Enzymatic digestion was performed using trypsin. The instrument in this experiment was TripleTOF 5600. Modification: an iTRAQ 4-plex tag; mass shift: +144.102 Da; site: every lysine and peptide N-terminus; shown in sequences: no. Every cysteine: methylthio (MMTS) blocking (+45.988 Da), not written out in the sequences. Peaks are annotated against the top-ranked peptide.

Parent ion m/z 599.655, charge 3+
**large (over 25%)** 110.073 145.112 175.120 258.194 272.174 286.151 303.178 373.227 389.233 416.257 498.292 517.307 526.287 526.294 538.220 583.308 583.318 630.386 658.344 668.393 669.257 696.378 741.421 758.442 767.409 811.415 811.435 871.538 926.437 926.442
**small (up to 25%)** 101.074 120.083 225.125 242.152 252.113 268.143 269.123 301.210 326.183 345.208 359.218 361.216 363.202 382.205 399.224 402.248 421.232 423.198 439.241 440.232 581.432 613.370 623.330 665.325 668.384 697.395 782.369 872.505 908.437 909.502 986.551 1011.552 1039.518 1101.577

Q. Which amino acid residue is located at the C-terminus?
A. R (arginine).

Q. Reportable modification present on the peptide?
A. Nope.

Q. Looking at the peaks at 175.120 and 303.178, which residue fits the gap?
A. Here the gap is 128.058, a match for glutamine (Q) with its residue mass of 128.059.

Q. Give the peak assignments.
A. 175.120 is y1+ +R, 303.178 is y2+ +Q, 416.257 is y3+ +L, 517.307 is y4+ +T, 630.386 is y5+ +L, 758.442 is y6+ +Q, 871.538 is y7+ +I, 986.551 is y8+ +D, 1101.577 is y9+ +D, 258.194 is b1+ +L, 389.233 is b2+ +M, 526.294 is b3+ +H, 583.318 is b4+ +G, 811.435 is b6+ +LD, 926.442 is b7+ +D, 1039.518 is b8+ +I, 286.151 is y2-NH3+, 613.370 is y5-NH3+, 741.421 is y6-NH3+, 696.378 is y12-NH3++, 908.437 is b7-H2O+, 498.292 is a3+, 423.198 is int(HGLD), 110.073 is immonium H

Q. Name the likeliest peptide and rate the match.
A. LMHGLDDIQLTLQR [confident, 99%]

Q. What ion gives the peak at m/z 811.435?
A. m/z 811.435 = b6+; the first 6 residues (LMHGLD), charge 1+.

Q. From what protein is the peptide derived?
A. 3-isopropylmalate dehydratase small subunit (leuD, B5ENJ2), residues 173 to 186.

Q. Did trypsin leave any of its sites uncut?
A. None were missed.